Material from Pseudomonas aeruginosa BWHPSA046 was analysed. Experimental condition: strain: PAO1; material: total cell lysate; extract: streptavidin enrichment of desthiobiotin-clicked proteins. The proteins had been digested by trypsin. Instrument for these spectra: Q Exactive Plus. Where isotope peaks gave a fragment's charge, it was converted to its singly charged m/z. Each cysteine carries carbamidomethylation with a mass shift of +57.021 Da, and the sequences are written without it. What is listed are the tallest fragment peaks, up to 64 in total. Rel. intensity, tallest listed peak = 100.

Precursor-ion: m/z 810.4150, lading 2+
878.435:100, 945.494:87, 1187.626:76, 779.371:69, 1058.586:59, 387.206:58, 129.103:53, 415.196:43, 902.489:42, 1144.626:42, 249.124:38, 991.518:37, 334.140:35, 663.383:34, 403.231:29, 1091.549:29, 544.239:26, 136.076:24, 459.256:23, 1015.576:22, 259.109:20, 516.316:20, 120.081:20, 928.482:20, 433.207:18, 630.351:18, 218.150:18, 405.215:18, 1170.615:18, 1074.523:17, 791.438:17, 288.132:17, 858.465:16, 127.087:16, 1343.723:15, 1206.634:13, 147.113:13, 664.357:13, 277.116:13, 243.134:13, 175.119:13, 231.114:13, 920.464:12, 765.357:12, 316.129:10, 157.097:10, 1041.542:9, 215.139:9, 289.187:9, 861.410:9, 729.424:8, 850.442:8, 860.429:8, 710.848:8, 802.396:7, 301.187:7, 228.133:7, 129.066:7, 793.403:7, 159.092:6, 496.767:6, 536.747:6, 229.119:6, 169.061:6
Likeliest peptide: EFGVELSEVK[+43.0058]ASGPK, 0.90
PTMs: carbamylation on K10
Formula: C71H114N18O25
Calculated mass: 1618.8203 Da
Precursor mass error: -3.0 ppm
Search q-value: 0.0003
Protein match: Dihydrolipoyllysine-residue acetyltransferase component of pyruvate dehydrogenase complex (aceF, Q59638)
Residues the ladder does not order: E1-F2, A11-S12, G13-P14
Marked peaks:
120.08,immonium F
129.10,y(1)-18
147.11,y(1)
157.10,internal GV
215.14,internal EL-28
229.12,internal VE
243.13,internal EL
249.12,a(2)
259.11,b(2)-18
277.12,b(2)
301.19,y(3)
316.13,b(3)-18
334.14,b(3)
405.22,a(4)
415.20,b(4)-18
433.21,b(4)
459.26,y(5)
544.24,b(5)-18
630.35,y(6)
729.42,y(7)
858.47,y(8)
928.48,y(9)-17
945.49,y(9)
1041.54,y(10)-17
1058.59,y(10)
1170.62,y(11)-17
1187.63,y(11)
1343.72,y(13)